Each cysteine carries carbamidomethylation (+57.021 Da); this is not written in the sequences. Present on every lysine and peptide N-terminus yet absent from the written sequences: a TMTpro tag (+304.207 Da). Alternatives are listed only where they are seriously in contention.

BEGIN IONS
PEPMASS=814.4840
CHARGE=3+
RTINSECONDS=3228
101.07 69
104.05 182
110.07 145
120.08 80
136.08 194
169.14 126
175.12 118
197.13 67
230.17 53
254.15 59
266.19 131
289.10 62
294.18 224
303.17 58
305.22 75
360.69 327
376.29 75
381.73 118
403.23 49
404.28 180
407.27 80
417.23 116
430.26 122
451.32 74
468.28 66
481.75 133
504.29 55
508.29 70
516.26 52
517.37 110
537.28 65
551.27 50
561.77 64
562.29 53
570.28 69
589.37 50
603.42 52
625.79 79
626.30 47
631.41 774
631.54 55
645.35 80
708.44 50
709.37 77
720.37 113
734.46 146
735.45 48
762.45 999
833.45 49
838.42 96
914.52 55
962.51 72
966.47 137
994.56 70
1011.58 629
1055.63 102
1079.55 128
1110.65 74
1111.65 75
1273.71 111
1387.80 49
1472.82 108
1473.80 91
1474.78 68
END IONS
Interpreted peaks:
  762.45 b4
  631.41 b3
  1011.58 y9
  294.18 internal PPV
  136.08 immonium Y
  104.05 immonium M
  404.28 b1
  734.46 a4
  110.07 immonium H
  169.14 internal PV-28
  175.12 y1
  1273.71 y11
  517.37 b2
  1055.63 b7
  407.27 internal PPVI
  645.35 y5
  1111.65 y10 iso1
  305.22 intact tag
  376.29 a1
  1110.65 y10
  508.29 y4
  197.13 internal PV
  254.15 internal PVG
  914.52 y8
  504.29 internal PVGIH
  603.42 a3
Ranked matches:
1. VLNMPPVIYVPVGIHGYIR | 0.90
Mods: only the fixed ones | Molecular formula: C110[13C]7H186N26[15N]2O26S | Calculated mass: 2440.3989 Da | Explained intensity: 60% | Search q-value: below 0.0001 | Residues whose order the peaks leave open: P5-V7, V12-I14, G16-I18
Likely interfering peptide: YHDLECQLIQEFTSAQR (3+, m/z 814.74): y6 709.37, b3 720.37, b4 833.45, y8 966.47, y9 1079.55

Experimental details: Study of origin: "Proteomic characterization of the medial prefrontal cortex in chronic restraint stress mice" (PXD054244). Taxonomy: Mus musculus. The sample: material: medial prefrontal cortex. The digest was prepared with trypsin. The mass spectrometer used for acquisition was Orbitrap Fusion Lumos.